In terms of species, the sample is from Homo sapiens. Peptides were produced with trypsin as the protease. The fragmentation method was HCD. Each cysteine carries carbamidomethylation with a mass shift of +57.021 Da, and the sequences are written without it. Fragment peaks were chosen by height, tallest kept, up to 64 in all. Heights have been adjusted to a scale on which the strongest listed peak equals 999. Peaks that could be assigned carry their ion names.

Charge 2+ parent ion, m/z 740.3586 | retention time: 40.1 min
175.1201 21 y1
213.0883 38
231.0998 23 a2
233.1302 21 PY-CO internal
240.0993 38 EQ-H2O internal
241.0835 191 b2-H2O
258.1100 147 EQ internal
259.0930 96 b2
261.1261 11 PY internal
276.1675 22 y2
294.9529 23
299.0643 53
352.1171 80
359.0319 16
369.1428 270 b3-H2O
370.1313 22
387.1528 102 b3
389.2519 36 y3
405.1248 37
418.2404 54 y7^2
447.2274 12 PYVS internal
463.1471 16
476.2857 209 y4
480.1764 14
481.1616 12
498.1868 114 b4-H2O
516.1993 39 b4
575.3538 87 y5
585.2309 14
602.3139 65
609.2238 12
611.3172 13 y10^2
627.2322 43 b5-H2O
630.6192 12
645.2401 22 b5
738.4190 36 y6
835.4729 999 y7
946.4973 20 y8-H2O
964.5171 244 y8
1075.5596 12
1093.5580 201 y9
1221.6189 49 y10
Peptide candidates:
  EEQEEPYVSLTR (secure)
Mods: none; Formula: C63H98N16O25; Calculated monoisotopic mass: 1478.6889 Da; Backbone bonds with an ion: 10 of 11; Order taken from the database: none